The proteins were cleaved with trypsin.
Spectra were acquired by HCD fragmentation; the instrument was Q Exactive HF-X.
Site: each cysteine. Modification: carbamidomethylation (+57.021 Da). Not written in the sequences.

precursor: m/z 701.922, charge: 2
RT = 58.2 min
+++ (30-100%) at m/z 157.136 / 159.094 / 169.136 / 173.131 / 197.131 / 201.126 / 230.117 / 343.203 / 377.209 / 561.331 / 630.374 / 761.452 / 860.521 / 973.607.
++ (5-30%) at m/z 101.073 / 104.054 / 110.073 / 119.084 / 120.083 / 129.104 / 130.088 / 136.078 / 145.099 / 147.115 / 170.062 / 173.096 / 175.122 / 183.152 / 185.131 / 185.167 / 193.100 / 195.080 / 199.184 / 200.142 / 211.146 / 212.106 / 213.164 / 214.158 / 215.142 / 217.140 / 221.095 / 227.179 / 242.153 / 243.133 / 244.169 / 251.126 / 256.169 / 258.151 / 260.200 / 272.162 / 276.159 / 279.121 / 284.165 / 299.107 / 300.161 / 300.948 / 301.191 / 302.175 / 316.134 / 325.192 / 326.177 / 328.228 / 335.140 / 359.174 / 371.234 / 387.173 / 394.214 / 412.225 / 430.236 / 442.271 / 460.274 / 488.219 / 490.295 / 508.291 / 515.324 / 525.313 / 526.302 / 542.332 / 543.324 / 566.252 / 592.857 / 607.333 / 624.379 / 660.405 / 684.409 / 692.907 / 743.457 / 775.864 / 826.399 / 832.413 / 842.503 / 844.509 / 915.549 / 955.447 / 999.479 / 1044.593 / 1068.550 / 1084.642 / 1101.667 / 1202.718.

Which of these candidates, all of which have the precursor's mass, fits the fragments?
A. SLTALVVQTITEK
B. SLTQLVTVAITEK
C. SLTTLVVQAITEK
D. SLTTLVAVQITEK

B
A count of matched b and y ions gives 8 for A, 16 for B, 10 for C and 8 for D.

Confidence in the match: very strong
What each peak is:
ion	m/z
imm(Q)	101.07
y1-H2O	129.10
y1-NH3	130.09
y1	147.12
AI-CO internal	157.14
a2	173.13
AI internal	185.13
LV-CO internal	185.17
LT-H2O internal	197.13
b2	201.13
TQ-H2O internal	212.11
LV internal	213.16
QL-CO internal	214.16
LT internal	215.14
TQ internal	230.12
QL internal	242.15
y2-H2O	258.15
TVA internal	272.16
y2	276.16
b3-H2O	284.17
b3	302.18
LTQ-H2O internal	325.19
LTQ internal	343.20
VTVA internal	371.23
y3	377.21
b4-H2O	412.23
b4	430.24
TQLV internal	442.27
y4	490.30
a5	515.32
b5-H2O	525.31
y10-H2O++	542.33
b5	543.32
y5	561.33
y11-H2O++	592.86
b6-H2O	624.38
y6	660.41
y7	761.45
b8	842.50
y8	860.52
y9	973.61
y10-NH3	1084.64
y10	1101.67
y11	1202.72
Likely interfering peptide: TAWEATLPCLLK, charge 2, m/z 701.89; its peaks: b2 173.10, y2 260.20, b3 359.17, b4 488.22, y5 630.37, y6 743.46, y7 844.51, y8 915.55, y9 1044.59